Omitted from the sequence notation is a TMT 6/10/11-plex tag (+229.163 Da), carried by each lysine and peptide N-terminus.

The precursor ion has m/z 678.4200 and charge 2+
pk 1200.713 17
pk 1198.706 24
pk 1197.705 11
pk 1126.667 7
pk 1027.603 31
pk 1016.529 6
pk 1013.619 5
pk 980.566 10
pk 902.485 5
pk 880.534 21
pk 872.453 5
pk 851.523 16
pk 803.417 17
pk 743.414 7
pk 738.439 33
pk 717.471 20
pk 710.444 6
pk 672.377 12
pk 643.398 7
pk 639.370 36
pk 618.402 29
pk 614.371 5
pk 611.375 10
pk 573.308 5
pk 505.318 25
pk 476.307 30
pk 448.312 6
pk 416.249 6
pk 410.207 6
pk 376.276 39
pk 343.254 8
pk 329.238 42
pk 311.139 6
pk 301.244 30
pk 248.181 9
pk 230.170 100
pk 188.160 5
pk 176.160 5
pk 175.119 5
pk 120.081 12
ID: VFYVIEK
Certainty: confident
PTMs: only the fixed ones
Formula: C61[13C]8H108N10[15N]2O15
Error: -0.9 ppm
Intensity explained: 75%
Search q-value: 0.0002
Source protein: Cytoplasmic phosphatidylinositol transfer protein 1 (rdgBbeta, Q9U9P7)
Location: 80-86
Taxon: Drosophila melanogaster
Measured neutral mass: 1354.825 Da
Residues the ladder does not order: none
What each peak is: 230.170 is intact tag, 329.238 is b1, 376.276 is y1, 639.370 is b3, 738.439 is b4, 1027.603 is y6, 301.244 is a1, 476.307 is b2, 618.402 is y3, 505.318 is y2, 880.534 is y5, 717.471 is y4, 851.523 is b5, 120.081 is imm. F, 980.566 is b6, 611.375 is a3, 710.444 is a4, 410.207 is int FYV, 311.139 is int FY, 448.312 is a2

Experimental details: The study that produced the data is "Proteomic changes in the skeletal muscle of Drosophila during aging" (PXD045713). organism=Drosophila melanogaster. Sample details: run type: fraction series; strain: w1118; material: thorax (skeletal muscle), male; mixed conditions: age 1 week and 8 weeks; fraction: 12. Cleavage enzyme: trypsin. Recorded with HCD fragmentation (instrument: Orbitrap Fusion).